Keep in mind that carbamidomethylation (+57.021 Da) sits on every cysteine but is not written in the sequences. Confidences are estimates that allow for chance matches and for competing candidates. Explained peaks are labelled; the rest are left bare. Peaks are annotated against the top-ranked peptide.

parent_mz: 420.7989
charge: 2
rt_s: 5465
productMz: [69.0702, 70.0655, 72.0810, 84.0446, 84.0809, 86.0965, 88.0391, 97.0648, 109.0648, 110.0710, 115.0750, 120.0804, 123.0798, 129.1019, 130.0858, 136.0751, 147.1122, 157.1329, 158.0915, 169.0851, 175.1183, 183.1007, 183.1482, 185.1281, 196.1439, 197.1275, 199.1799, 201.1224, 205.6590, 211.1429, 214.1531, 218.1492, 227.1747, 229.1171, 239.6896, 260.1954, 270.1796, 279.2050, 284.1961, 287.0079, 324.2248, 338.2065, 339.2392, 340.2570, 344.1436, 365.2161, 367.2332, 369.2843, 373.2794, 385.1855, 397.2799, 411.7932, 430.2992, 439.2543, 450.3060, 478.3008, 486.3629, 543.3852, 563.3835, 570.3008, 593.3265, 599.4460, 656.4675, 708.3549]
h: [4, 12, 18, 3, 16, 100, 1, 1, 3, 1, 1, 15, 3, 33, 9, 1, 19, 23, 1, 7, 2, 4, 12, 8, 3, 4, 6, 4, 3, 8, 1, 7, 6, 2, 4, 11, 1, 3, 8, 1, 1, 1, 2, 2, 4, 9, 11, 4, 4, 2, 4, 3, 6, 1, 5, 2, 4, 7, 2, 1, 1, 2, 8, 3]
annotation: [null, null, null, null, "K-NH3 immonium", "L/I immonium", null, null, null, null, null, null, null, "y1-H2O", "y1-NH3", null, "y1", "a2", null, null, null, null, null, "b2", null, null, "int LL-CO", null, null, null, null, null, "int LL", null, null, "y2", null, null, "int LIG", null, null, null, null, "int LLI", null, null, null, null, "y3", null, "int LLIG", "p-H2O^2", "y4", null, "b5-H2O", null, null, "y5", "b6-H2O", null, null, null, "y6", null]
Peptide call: ALLIGIIK (prob. 95%)
Modified residues: none; Elemental formula: C41H77N9O9; Matched intensity: 61%; Bonds covered: 6 of 7; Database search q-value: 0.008; From protein: PIK3AP1 (MEDL_34149, A0A8S3SKH3); Location: 82-89; Precursor neutral mass: 839.583 Da

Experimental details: This one is from Mytilus edulis. The sample: material: digestive gland mitochondria; extract: phosphoprotein enrichment; treatment: normoxic control. Protein cleavage by trypsin. Spectrometer: Q Exactive.